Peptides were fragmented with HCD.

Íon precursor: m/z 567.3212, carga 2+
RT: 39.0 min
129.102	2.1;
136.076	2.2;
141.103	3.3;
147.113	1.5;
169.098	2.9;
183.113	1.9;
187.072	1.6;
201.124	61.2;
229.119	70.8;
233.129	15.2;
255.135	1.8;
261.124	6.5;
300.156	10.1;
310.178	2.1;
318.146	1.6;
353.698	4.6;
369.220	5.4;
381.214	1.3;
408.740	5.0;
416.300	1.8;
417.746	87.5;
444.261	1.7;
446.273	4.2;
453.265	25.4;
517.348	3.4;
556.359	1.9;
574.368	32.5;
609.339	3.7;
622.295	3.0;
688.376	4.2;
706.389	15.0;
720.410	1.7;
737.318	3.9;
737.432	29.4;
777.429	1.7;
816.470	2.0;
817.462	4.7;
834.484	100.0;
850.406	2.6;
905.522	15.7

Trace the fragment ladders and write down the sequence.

Taking the precursor at m/z 567.3212 with its charge of 2+, we get a neutral mass of 1132.628 Da.

y-ion series, C-terminus onward, starting at 19.018 (water plus a proton):
y1 147.113: +128.095 = K
y3 416.300: +269.187 = a gap (could be L/I + R, in either order)
y4 517.348: +101.048 = T
y5 574.368: +57.020 = G
y6 737.432: +163.064 = Y
y7 834.484: +97.052 = P
y8 905.522: +71.038 = A
Gap between the last y ion and the whole peptide (MH+): 228.11 = a gap (could be D + L/I, or E + V, or M + P, in either order)

Take a proton (1.007) as the start and read the b series from the N-terminus:
b2 229.119: +228.112 = a gap (could be D + L/I, or E + V, or M + P, in either order)
b3 300.156: +71.037 = A

These steps get as far as [228.112]APYGT[269.187]K, leaving the gaps open.

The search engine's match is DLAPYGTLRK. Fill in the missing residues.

DL weighs 228.111, for the gap of 228.112.
LR weighs 269.185, for the gap of 269.187.
Calculated mass 1132.624 Da; observed 1132.628 Da.

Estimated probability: 0.99
Peak assignments:
| m/z | ion |
|---|---|
| 129.10 | y1-18 |
| 136.08 | imm(Y) |
| 141.10 | internal-AP-28 |
| 147.11 | y1 |
| 169.10 | internal-AP |
| 201.12 | a2 |
| 229.12 | b2 |
| 233.13 | internal-PY-28 |
| 261.12 | internal-PY |
| 300.16 | b3 |
| 318.15 | internal-PYG |
| 369.22 | y6^2 |
| 408.74 | y7-18^2 |
| 416.30 | y3 |
| 417.75 | y7^2 |
| 444.26 | y8-18^2 |
| 453.27 | y8^2 |
| 517.35 | y4 |
| 556.36 | y5-18 |
| 574.37 | y5 |
| 688.38 | internal-PYGTLR |
| 720.41 | y6-17 |
| 737.43 | y6 |
| 816.47 | y7-18 |
| 817.46 | y7-17 |
| 834.48 | y7 |
| 905.52 | y8 |